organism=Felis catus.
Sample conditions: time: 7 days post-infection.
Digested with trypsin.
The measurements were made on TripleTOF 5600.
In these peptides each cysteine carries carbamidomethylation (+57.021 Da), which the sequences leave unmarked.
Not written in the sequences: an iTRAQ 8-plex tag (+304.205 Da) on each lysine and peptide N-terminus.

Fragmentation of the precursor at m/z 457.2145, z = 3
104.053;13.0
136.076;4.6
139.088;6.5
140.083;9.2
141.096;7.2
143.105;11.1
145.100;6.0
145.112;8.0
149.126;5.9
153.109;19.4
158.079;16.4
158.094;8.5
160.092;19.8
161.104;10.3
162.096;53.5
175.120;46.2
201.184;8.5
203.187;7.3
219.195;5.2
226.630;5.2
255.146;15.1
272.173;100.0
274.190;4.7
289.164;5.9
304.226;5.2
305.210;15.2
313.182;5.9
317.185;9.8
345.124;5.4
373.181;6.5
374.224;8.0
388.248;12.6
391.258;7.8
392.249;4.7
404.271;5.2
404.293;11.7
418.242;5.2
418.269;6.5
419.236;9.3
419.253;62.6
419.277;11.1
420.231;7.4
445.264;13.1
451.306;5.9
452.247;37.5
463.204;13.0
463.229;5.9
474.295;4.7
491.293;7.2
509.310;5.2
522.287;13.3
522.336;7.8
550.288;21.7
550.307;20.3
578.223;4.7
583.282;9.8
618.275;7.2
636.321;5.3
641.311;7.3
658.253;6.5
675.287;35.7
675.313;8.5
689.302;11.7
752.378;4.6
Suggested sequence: NMMAACDPR, high, 99%
Mods: only the fixed ones; Molecular formula: C47[13C]7H92N17[15N]O17S3; Bond coverage: 6 of 8; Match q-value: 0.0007; Observed mass: 1368.622 Da
Identified fragments:
104.053,immonium M
158.094,y1-NH3
175.120,y1
255.146,y2-NH3
272.173,y2
391.258,a1
419.253,b1
550.288,b2
618.275,y5
689.302,y6
752.378,b4